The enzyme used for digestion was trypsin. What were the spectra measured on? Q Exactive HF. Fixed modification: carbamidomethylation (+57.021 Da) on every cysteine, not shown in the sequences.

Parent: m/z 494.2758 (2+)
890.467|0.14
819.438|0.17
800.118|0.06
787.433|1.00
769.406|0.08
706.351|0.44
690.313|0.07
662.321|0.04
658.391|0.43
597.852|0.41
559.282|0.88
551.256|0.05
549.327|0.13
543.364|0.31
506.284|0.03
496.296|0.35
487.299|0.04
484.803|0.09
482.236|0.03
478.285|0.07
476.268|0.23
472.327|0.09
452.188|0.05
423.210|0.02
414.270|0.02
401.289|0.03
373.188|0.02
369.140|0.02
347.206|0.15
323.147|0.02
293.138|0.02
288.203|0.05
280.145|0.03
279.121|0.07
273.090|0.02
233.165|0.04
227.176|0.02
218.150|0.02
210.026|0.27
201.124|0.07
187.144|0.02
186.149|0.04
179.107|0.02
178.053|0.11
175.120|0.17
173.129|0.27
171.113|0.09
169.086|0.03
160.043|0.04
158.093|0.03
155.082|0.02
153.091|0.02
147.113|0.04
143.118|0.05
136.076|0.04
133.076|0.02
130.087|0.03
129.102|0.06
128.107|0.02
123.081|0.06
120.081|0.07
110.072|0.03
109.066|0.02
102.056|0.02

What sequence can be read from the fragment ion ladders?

Given a precursor m/z of 494.2758 and a charge of 2+, the neutral mass equals 986.537 Da.

y ladder, read from the C-terminal end, beginning with water plus a proton (19.018):
y1 175.120: +156.102 = R
y2 288.203: +113.083 = L/I
y3 401.289: +113.086 = L/I
y4 472.327: +71.038 = A
y5 543.364: +71.037 = A
y6 658.391: +115.027 = D
y7 787.433: +129.042 = E
How far from the last y ion to MH+? 200.11 = a gap that fits L/I + S, or T + V (order open)

The steps fix {200.11}EDAALLR, where a mass stands for residues that they leave open. Each L may be isoleucine.

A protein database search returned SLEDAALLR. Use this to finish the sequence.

SL accounts for the 200.11 gap (calc. 200.116).
Its calculated mass is 986.540 Da, and the precursor gives 986.537.

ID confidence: 99%
Identified fragments:
ion	m/z
y1	175.12
y2	288.20
y3	401.29
y4	472.33
y5	543.36
y6	658.39
y7	787.43
b2	201.12
y1-NH3	158.09
a2	173.13
imm E	102.06